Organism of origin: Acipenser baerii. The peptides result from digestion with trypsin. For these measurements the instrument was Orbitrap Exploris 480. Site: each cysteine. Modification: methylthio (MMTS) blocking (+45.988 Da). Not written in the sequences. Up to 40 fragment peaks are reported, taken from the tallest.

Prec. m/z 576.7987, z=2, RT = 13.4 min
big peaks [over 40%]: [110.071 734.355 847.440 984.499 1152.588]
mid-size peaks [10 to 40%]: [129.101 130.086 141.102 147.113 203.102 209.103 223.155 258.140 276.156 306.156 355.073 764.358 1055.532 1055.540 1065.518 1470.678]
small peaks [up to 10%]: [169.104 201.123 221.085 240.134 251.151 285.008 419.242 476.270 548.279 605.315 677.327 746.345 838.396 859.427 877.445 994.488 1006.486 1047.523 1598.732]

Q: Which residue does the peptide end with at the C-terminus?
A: K, that is, lysine.

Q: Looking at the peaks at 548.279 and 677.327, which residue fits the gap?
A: A residue mass of 129.043, that of glutamate (E), matches the observed gap of 129.048.

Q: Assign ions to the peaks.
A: 147.113 (y1 +K), 276.156 (y2 +E), 476.270 (y4 +SL), 605.315 (y5 +E), 734.355 (y6 +E), 847.440 (y7 +I), 984.499 (y8 +H), 1055.540 (y9 +A), 306.156 (b3 +PAH), 419.242 (b4 +I), 548.279 (b5 +E), 677.327 (b6 +E), 764.358 (b7 +S), 877.445 (b8 +L), 1006.486 (b9 +E), 129.101 (y1-H2O), 130.086 (y1-NH3), 746.345 (b7-H2O), 859.427 (b8-H2O), 141.102 (a2), 1152.588 (precursor), 201.123 (internal-SL), 209.103 (internal-AH), 223.155 (internal-HI-CO), 251.151 (internal-HI), 110.071 (immonium H)

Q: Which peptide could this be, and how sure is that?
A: PAHIEESLEK (99%)

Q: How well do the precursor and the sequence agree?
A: From the calculated m/z, 576.7984, an error of +0.5 ppm follows.

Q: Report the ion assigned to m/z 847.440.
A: mz=847.440; ion=y7; description=the last 7 residues (IEESLEK), charge 1+

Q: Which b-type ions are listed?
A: b3, b4, b5, b6, b7, b8 and b9.

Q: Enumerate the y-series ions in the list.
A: y1, y2, y4, y5, y6, y7, y8 and y9.